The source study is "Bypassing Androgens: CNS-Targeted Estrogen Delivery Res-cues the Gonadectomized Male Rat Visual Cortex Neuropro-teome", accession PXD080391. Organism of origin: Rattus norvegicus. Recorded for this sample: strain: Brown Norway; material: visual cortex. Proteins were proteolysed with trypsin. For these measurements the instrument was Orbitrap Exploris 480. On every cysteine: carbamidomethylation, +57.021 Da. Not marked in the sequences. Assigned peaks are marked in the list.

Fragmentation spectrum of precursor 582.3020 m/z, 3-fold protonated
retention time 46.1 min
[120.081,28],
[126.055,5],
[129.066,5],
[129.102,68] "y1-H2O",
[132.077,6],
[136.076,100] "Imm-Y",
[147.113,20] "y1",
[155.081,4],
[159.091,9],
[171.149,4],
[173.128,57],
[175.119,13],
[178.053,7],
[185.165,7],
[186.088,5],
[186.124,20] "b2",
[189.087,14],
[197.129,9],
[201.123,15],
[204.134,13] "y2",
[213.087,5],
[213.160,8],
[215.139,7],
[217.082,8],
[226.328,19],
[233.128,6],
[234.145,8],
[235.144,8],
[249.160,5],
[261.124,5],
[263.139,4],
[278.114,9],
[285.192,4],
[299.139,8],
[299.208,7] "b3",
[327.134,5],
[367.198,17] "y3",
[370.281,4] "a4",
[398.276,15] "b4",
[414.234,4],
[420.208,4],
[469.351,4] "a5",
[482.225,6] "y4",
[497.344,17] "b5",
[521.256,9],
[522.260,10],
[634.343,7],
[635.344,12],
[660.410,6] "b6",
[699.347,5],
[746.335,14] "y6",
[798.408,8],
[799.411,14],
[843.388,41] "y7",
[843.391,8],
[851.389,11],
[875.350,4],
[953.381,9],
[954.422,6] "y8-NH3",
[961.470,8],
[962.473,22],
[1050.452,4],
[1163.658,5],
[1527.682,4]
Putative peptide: GKIVVYNQPYTDYGK
Reliability: confident, 99%
Monoisotopic mass: 1743.8832 Da; Explained intensity: 45%; Cleavages seen: 11 of 14; Neutral mass: 1743.884 Da; Order not shown by the fragments: G1-K2, N7-Q8, Y10-T11
Apparently also in the isolation window: SIYYITGESK, 2+, precursor 580.79. Ions: b2 201.123, y2 234.145, y4 420.208, y5 521.256, y6 634.343, b7 798.408